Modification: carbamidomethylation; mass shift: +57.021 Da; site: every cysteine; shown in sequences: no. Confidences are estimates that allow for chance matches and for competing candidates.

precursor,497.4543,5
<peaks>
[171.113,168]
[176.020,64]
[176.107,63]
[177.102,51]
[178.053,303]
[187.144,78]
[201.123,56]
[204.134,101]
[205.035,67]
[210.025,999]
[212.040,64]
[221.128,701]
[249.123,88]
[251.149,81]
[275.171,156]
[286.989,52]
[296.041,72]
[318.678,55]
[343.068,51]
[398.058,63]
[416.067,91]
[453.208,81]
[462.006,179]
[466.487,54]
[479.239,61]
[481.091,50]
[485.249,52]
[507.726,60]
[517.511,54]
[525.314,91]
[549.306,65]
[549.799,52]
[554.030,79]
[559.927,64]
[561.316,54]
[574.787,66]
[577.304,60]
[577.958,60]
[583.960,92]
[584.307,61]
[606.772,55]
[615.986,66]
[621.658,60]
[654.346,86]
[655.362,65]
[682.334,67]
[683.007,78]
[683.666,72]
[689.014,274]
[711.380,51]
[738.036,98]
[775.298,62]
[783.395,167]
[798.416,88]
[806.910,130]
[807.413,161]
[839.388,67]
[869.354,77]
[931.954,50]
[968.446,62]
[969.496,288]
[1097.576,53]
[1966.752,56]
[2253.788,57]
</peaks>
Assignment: AVTFSDLHTEEGVKSVEEHLAGK
Assignment confidence: very high, 99%
Competing matches: -
Mods: none
Calculated monoisotopic mass: 2482.2340 Da
Intensity explained: 32%
Cleavages seen: 13 of 22
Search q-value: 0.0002
Order not shown by the fragments: A1-V2, S5-D6, T9-V13, S15-V16, H19-L20, G22-K23
Peak annotations: 204.134 y2 +GK; 275.171 y3 +A; 525.314 y5 +HL; 654.346 y6 +E; 783.395 y7 +E; 969.496 y9 +SV; 485.249 y9 2+; 1097.576 y10 +K; 549.306 y10 2+; 806.910 y15 2+; 583.960 y16 3+ +H; 621.658 y17 3+ +L; 689.014 y19 3+ +SD; 738.036 y20 3+ +F; 171.113 b2 +AV; 318.678 y6-H2O 2+; 606.772 b11-H2O 2+; 453.208 internal SDLH; 807.413 y15 2+ M+1

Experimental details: Sample from Arabidopsis thaliana. 2-week-old seedlings ground in liquid nitrogen, extracted in SPII+ buffer, anti-FLAG M2 or RFP-trap magnetic bead IP; digested peptides run on an Ultimate 3000 nanoLC with a 90 min gradient on a Q Exactive; Proteome Discoverer search against Araport11. Digestion enzyme: trypsin. The spectra come from Q Exactive, and fragmentation was by HCD.